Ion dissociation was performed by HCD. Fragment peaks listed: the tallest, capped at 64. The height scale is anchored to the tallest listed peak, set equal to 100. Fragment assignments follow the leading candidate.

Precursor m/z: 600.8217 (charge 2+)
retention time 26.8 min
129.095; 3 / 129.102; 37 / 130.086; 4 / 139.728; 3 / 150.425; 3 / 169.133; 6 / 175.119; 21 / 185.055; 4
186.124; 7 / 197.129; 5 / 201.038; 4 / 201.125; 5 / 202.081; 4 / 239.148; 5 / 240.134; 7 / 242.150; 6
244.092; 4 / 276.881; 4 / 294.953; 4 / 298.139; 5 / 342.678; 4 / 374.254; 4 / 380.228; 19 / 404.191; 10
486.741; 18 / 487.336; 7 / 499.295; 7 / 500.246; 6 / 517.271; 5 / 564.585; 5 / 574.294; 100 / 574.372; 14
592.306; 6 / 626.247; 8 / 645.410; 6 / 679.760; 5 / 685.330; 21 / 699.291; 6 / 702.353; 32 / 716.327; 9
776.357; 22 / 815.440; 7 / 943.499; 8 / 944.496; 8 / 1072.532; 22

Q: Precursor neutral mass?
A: 1199.629 Da, from (m/z − 1.00728) × 2.

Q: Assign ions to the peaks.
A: 175.119 y1 +R, 404.191 y3 +ND, 517.271 y4 +L, 574.294 y5 +G, 702.353 y6 +Q, 815.440 y7 +L, 943.499 y8 +Q, 1072.532 y9 +E, 499.295 b4, 500.246 y4-NH3, 685.330 y6-NH3, 342.678 y6-H2O++, 240.134 b2-H2O, 592.306 p-NH3++, 242.150 internal-QL, 944.496 y8 M+1

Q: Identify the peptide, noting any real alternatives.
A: KEQLQGLNDR (high)

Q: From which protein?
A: Alpha-internexin (INA, Q16352), residues 95 to 104; it is shared, with other genes numbering 1.

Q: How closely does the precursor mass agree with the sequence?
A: Calc. m/z 600.8202, error +2.5 ppm.

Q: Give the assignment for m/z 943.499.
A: You are looking at y8 at m/z 943.499, which corresponds to the last 8 residues (QLQGLNDR), charge 1+.